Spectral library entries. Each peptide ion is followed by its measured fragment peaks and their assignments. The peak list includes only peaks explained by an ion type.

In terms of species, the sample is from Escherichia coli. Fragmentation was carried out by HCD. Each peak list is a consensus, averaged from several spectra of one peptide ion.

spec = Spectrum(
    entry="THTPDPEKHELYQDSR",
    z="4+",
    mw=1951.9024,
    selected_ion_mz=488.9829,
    masses=np.array([136.076, 158.092, 171.112, 175.119, 199.108, 211.120, 215.139, 221.103, 227.102, 239.114, 243.132, 245.124, 249.097, 262.151, 267.108, 314.134, 340.161, 355.197, 377.177, 407.156, 467.897, 487.226, 505.237, 513.247, 534.231, 552.240, 577.763, 621.299, 668.298, 734.382, 781.388, 910.428]),
    heights=np.array([61, 6, 3, 26, 7, 4, 6, 11, 5, 89, 4, 3, 9, 100, 7, 4, 37, 3, 30, 9, 10, 5, 33, 4, 19, 16, 6, 7, 25, 8, 7, 4]),
    annotation=["Imm-Y", "y1-17", "internal TP-28", "y1", "internal TP", "a2", "internal EL-28", "b2-18", "internal PE", "b2", "internal EL", "y2-17", "internal HE-18", "y2", "internal HE", "internal TPD", "b3", "internal PEK", "y3", "internal YQD", "y11(3+)", "y4-18", "y4", "b9-18(2+)", "b5-18", "b5", "b10-18(2+)", "internal PEKHE", "y5", "internal PEKHEL", "y6", "y7"]
)
How sure: very high

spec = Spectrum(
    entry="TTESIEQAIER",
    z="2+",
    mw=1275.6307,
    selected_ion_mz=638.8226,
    masses=np.array([101.071, 102.055, 112.087, 157.134, 158.092, 172.108, 173.128, 175.107, 175.119, 183.113, 185.092, 185.128, 189.087, 199.071, 200.103, 201.123, 203.103, 213.087, 215.139, 217.082, 231.097, 240.098, 243.134, 258.108, 287.135, 300.119, 304.161, 311.135, 314.135, 318.130, 329.146, 332.145, 401.167, 417.248, 419.177, 488.283, 514.250, 598.331, 599.315, 616.341, 727.374, 728.364, 745.384, 858.468, 945.500, 1056.532, 1074.542]),
    heights=np.array([10, 22, 4, 7, 5, 5, 8, 54, 46, 4, 69, 7, 3, 8, 71, 9, 61, 6, 12, 8, 10, 4, 19, 5, 4, 7, 19, 4, 26, 5, 5, 6, 24, 14, 10, 28, 5, 4, 8, 42, 10, 5, 100, 38, 88, 13, 73]),
    annotation=["Imm-Q", "Imm-E", "Imm-R-17", "internal AI-28", "y1-17", "internal QA-28", "internal SI-28", "a2", "y1", "internal SI-18", "b2-18", "internal AI", "internal ES-28", "internal ES-18", "internal QA", "internal SI", "b2", "internal TE-18", "internal IE-28", "internal ES", "internal TE", "internal EQ-18", "internal IE", "internal EQ", "y2-17", "internal TES-18", "y2", "internal EQA-18", "b3-18", "internal TES", "internal EQA", "b3", "b4-18", "y3", "b4", "y4", "b5-18", "y5-18", "y5-17", "y5", "y6-18", "y6-17", "y6", "y7", "y8", "y9-18", "y9"]
)
How sure: very high

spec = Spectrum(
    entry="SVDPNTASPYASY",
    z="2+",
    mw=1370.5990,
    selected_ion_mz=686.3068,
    masses=np.array([136.076, 159.113, 182.081, 187.108, 251.102, 269.113, 295.140, 302.134, 313.150, 322.139, 327.130, 330.145, 332.160, 340.149, 348.155, 384.187, 428.177, 582.255, 600.266, 614.277, 667.303, 754.335, 755.329, 772.346]),
    heights=np.array([71, 48, 100, 23, 9, 69, 12, 13, 19, 9, 3, 4, 21, 5, 12, 8, 6, 5, 17, 3, 5, 11, 4, 9]),
    annotation=["Imm-Y", "a2", "y1", "b2", "y2-18", "y2", "internal PNT-18", "b3", "internal PNT", "y3-18", "internal DPN", "internal SPY-18", "internal PYA", "y3", "internal SPY", "internal PNTA", "internal DPNT", "y5-18", "y5", "b6", "b7-18", "b8-18", "b8-18+i", "b8"]
)
How sure: very high

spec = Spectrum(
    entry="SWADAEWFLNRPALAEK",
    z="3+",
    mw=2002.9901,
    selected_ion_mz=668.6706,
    masses=np.array([102.055, 120.081, 129.102, 130.065, 130.086, 147.113, 159.092, 246.124, 258.108, 258.145, 274.119, 276.157, 329.184, 347.194, 531.311, 628.373, 772.875, 784.477, 898.516, 1011.593, 1106.523, 1158.670, 1344.750, 1345.771]),
    heights=np.array([16, 28, 30, 23, 24, 36, 66, 100, 15, 25, 48, 8, 6, 10, 6, 9, 9, 8, 14, 27, 26, 27, 19, 10]),
    annotation=["Imm-E", "Imm-F", "y1-18", "y2-17(2+)", "y1-17", "y1", "Imm-W", "a2", "internal ADA", "y2-18", "b2", "y2", "y3-18", "y3", "y5", "y6", "b13(2+)", "y7", "y8", "y9", "b9", "y10", "y11", "y11+i"]
)
How sure: very high